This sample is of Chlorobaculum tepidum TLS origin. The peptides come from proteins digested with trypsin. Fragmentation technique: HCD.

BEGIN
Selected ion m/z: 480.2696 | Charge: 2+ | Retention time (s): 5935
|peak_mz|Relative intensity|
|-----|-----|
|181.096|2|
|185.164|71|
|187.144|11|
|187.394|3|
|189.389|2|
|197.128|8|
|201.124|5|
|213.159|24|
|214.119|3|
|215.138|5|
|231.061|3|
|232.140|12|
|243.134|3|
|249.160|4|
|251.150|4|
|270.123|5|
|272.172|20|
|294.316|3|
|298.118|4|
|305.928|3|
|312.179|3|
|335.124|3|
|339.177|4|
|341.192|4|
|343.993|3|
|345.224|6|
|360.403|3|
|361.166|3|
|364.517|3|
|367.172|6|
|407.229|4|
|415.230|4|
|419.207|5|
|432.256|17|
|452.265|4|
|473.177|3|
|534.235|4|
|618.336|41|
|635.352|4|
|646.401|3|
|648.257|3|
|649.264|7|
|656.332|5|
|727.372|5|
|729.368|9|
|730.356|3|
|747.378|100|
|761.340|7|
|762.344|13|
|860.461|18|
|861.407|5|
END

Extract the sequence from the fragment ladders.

The precursor ion at m/z 480.2696 carries charge 2+, so its neutral mass is 958.525 Da.

Series: y; read from: C-terminus; start: water plus a proton (19.018):
y(n) 345.224: +326.206 = an unresolved gap
y(n) 432.256: +87.032 = S
y(n) 618.336: +186.080 = W
y(n) 747.378: +129.042 = E
y(n) 860.461: +113.083 = L/I
Difference between MH+ and the last y ion: 99.07 = V

These steps get as far as VLEWS[326.206 Da], leaving the gaps open. Mass does not tell L from I, so L stands for either.

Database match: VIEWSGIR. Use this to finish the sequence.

326.206: GIR, 326.207 by calculation
Total: 958.524 Da calculated, 958.525 Da from the precursor.

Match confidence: secure, 99%
Fragment matches: 345.224 (y3), 432.256 (y4), 618.336 (y5), 747.378 (y6), 860.461 (y7), 213.159 (b2), 415.230 (y4-NH3), 729.368 (y6-H2O), 730.356 (y6-NH3), 185.164 (a2), 215.138 (IE-CO internal), 243.134 (IE internal)